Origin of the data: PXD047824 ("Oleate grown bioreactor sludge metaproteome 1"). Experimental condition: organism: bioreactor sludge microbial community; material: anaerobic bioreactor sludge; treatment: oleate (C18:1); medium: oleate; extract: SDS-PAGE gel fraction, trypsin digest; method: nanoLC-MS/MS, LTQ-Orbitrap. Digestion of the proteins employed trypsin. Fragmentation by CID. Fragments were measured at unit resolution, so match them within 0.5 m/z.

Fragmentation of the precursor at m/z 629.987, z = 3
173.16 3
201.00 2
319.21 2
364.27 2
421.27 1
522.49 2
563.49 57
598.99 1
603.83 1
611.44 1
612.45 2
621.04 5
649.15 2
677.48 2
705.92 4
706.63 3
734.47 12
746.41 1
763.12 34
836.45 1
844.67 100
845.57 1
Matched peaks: y_5+ = 611.44, y_12++ = 649.15, y_13++ = 677.48, y_14++ = 705.92, y_15++ = 734.47, y_16++ = 763.12, y_17++ = 844.67, y_17+++ = 563.49, b_3+ = 364.27, b_4+ = 421.27, b_9+ = 746.41, a_2+ = 173.16
Call: SIYGGGGPGVFNGNHVVTR
Confidence: 0.99
Competing matches: n/a
Calculated mass: 1886.9387 Da
Backbone bonds with an ion: 8 of 18
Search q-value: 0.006
Precursor neutral mass: 1886.939 Da